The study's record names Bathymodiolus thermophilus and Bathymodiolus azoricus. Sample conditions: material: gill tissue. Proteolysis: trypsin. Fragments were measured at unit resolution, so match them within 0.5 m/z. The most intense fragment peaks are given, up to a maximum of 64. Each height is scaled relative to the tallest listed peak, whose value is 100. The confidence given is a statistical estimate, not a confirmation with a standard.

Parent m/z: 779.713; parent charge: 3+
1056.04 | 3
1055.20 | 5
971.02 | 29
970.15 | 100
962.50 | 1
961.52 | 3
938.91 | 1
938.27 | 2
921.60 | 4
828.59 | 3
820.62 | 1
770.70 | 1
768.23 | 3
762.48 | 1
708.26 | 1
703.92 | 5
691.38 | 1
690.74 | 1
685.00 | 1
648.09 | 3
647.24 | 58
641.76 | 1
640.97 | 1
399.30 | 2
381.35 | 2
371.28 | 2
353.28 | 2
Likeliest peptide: EVGLPGEQM[+15.9949]GNSEVGHLNLGAGR
Probability: 60%
What each peak is: 828.59 y16²⁺ | 921.60 y18²⁺ | 970.15 y19²⁺ | 647.24 y19³⁺ | 1055.20 y21²⁺ | 703.92 y21³⁺ | 399.30 b4